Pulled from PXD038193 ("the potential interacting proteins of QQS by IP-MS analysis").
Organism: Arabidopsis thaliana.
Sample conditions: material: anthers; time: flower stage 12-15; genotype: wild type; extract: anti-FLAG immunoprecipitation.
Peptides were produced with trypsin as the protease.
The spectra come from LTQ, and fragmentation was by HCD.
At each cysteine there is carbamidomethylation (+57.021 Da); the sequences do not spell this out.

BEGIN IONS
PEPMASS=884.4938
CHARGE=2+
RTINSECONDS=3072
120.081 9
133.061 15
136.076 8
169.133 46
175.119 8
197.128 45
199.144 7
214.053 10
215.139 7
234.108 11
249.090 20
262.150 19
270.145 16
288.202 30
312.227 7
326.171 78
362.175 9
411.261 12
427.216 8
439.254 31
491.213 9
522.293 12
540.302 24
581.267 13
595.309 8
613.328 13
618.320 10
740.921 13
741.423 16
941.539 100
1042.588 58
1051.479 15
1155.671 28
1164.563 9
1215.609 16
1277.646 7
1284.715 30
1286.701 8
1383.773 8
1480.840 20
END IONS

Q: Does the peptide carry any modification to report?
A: No modifications to list.

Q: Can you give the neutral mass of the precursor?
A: The expression (m/z − 1.00728) × 2 evaluates to 1766.973 Da.

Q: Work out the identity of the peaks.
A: 175.119 (y1) | 288.202 (y2) | 618.320 (y5) | 941.539 (y8) | 1042.588 (y9) | 1155.671 (y10) | 1284.715 (y11) | 1383.773 (y12) | 1480.840 (y13) | 740.921 (y13^2) | 270.145 (b3-H2O) | 595.309 (b6-H2O) | 169.133 (int(PV-CO)) | 197.128 (int(PV)) | 215.139 (int(IT)) | 326.171 (int(PVE)) | 439.254 (int(IPVE)) | 540.302 (int(PVEIT)) | 741.423 (y13^2 iso1)

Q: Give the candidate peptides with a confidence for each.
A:
- SSIPVEITPIIQSDLR - near certain, 99%